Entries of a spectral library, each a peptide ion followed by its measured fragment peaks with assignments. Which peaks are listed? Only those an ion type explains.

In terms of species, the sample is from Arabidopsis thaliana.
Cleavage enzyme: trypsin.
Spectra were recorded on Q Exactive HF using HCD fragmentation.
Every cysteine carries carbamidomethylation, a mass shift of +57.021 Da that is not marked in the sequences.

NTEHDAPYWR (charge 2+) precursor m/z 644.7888
moz: 102.056, intensity: 14, annotation: imm(E)
moz: 110.072, intensity: 62, annotation: imm(H)
moz: 136.076, intensity: 7, annotation: imm(Y)
moz: 159.091, intensity: 7, annotation: imm(W)
moz: 175.119, intensity: 46, annotation: y1
moz: 188.104, intensity: 23, annotation: a2
moz: 198.087, intensity: 19, annotation: b2-H2O
moz: 199.071, intensity: 5, annotation: b2-NH3
moz: 203.103, intensity: 12, annotation: internal TE-CO
moz: 216.098, intensity: 43, annotation: b2
moz: 231.098, intensity: 4, annotation: internal TE
moz: 249.098, intensity: 4, annotation: internal EH-H2O
moz: 253.093, intensity: 20, annotation: internal HD
moz: 267.109, intensity: 16, annotation: internal EH
moz: 327.131, intensity: 19, annotation: b3-H2O
moz: 344.171, intensity: 5, annotation: y2-NH3
moz: 361.197, intensity: 5, annotation: y2
moz: 364.124, intensity: 4, annotation: internal EHD-H2O
moz: 382.138, intensity: 6, annotation: internal EHD
moz: 454.206, intensity: 6, annotation: a4
moz: 465.172, intensity: 5, annotation: b4-NH3
moz: 472.723, intensity: 72, annotation: y7(2+)
moz: 482.202, intensity: 18, annotation: b4
moz: 524.261, intensity: 5, annotation: y3
moz: 528.242, intensity: 12, annotation: y8-H2O(2+)
moz: 537.243, intensity: 14, annotation: y8(2+)
moz: 580.199, intensity: 12, annotation: b5-NH3
moz: 587.765, intensity: 14, annotation: y9(2+)
moz: 597.227, intensity: 27, annotation: b5
moz: 604.290, intensity: 5, annotation: y4-NH3
moz: 621.314, intensity: 80, annotation: y4
moz: 635.787, intensity: 17, annotation: parent-H2O(2+)
moz: 636.276, intensity: 49, annotation: parent-NH3(2+)
moz: 651.237, intensity: 4, annotation: b6-NH3
moz: 668.267, intensity: 28, annotation: b6
moz: 692.351, intensity: 100, annotation: y5
moz: 807.379, intensity: 94, annotation: y6
moz: 944.441, intensity: 58, annotation: y7
moz: 1073.476, intensity: 25, annotation: y8
Conf.: 99%